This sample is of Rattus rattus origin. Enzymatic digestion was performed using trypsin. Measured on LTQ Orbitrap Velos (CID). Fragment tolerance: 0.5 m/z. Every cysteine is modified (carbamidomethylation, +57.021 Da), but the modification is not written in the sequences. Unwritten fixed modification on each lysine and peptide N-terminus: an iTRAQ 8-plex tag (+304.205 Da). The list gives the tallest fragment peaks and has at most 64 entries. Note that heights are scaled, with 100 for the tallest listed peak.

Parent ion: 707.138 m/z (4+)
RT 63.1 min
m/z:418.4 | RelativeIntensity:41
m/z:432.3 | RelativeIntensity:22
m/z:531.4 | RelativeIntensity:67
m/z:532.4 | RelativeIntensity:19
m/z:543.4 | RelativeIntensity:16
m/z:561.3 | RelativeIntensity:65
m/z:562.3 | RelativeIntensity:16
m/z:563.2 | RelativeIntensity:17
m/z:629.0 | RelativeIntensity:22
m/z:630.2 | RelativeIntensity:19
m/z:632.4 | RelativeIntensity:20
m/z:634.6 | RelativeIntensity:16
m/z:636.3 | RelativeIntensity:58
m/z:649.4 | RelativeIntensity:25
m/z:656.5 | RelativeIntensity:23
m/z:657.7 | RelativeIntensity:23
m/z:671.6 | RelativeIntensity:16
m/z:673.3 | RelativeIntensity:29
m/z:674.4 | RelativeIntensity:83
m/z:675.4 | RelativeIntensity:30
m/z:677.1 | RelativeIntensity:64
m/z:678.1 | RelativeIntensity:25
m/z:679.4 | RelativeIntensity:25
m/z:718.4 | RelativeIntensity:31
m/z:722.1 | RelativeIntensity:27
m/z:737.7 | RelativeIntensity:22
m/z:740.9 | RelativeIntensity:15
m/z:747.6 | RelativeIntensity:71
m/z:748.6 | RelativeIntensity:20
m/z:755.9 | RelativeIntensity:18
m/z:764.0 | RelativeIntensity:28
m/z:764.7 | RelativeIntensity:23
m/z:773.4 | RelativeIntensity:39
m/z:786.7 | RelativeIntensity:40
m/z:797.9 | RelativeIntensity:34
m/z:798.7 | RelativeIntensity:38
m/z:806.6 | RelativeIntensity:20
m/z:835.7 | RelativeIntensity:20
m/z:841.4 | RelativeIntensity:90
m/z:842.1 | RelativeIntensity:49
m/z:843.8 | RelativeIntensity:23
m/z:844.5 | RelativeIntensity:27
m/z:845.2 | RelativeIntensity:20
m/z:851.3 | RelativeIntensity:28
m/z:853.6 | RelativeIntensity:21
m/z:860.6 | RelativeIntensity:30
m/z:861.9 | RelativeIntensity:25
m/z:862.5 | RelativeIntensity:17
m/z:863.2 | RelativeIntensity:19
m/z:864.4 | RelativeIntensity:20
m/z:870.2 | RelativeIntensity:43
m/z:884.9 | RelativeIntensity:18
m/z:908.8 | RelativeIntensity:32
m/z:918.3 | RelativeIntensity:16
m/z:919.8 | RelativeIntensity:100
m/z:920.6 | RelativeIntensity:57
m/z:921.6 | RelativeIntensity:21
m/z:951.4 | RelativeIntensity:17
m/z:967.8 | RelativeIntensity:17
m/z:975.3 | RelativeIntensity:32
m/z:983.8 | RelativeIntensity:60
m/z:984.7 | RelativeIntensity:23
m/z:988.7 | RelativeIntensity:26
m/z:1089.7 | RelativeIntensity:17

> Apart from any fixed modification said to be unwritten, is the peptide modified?
Yes, the peptide is modified: oxidation on M12.

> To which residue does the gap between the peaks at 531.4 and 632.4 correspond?
That is a gap of 101.0, so it matches threonine (T) (residue mass 101.0).

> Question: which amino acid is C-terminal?
R (arginine).

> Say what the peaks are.
y3+ +QER	432.3
y4+ +E	561.3
y5+ +L	674.4
y6+ +V	773.4
y8++ +KM[Oxidation]	677.1
y9++ +Q	740.9
y10++ +N	797.9
y12++ +DQ	919.8
y13++ +Q	983.8
b1+ +L	418.4
b2+ +I	531.4
b3+ +T	632.4
b4+ +D	747.6
b5+ +L	860.6
b6+ +Q	988.7
b10++	737.7
y4-H2O+	543.4
b2+ isotope	532.4
y4+ isotope	562.3
y5+ isotope	675.4
b4+ isotope	748.6

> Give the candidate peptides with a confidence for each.
LITDLQDQNQKM[Oxidation]VLEQER - very high

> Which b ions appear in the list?
b1, b2, b3, b4, b5, b6 and b10.

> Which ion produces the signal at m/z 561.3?
m/z: 561.3 | Ion: y4+ | Description: the last 4 residues (EQER), charge 1+

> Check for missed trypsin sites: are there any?
1, on the C-terminal side of K11.